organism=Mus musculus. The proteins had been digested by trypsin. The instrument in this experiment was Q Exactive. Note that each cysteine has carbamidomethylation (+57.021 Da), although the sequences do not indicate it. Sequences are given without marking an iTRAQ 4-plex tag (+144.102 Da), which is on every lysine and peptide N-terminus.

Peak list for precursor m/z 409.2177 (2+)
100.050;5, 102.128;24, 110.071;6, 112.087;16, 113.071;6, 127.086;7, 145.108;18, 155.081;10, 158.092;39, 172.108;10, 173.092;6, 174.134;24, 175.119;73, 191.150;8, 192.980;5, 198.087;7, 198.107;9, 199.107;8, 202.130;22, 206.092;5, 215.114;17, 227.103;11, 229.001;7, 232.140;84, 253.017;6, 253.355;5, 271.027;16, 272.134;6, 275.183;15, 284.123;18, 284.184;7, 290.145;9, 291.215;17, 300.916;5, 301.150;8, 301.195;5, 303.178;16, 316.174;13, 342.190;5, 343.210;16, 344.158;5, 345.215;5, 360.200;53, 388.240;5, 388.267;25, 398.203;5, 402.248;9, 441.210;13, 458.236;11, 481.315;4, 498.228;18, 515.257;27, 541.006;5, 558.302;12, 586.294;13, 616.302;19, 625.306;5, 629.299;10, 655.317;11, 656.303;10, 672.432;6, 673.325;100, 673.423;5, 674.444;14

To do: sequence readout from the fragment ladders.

A neutral mass of 816.421 Da follows from the precursor at m/z 409.2177 with charge 2+.

The y ladder begins at 19.018 (water plus a proton) and is read from the C-terminus:
y1 175.119: +156.101 = R
y2 232.140: +57.021 = G
y4 458.236: +226.096 = a gap that fits E + P (order open)
y5 515.257: +57.021 = G
y6 616.302: +101.045 = T
What remains between the final y ion and the whole peptide (MH+)? 201.13 = G with the terminal +144.10

b-ion ladder, read starting at the N-terminus, from a single proton (1.007):
b1 202.130: +201.123 = G with the terminal +144.10
b2 303.178: +101.048 = T
b3 360.200: +57.022 = G
b5 586.294: +226.094 = a gap that fits E + P (order open)
The whole peptide (MH+ - H2O) lies 213.12 above the last b ion, matching a gap that fits G + R, or N + V (order open)

These steps get as far as GTG[226.094 Da]GR, leaving the gaps open.

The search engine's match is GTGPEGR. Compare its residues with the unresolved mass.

226.094 Da is PE, whose residues add up to 226.095.
Whole peptide: calculated 816.421 Da, measured 816.421.

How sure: 85%
Ions assigned: 112.087 is imm(R-NH3), 127.086 is internal GP-CO, 145.108 is intact tag, 155.081 is internal GP, 158.092 is y1-NH3, 174.134 is a1, 175.119 is y1, 199.107 is internal PE-CO, 202.130 is b1, 215.114 is y2-NH3, 227.103 is internal PE, 232.140 is y2, 275.183 is a2, 284.123 is internal GPE, 303.178 is b2, 342.190 is b3-H2O, 344.158 is y3-NH3, 360.200 is b3, 441.210 is y4-NH3, 458.236 is y4, 498.228 is y5-NH3, 515.257 is y5, 558.302 is a5, 586.294 is b5, 616.302 is y6, 625.306 is b6-H2O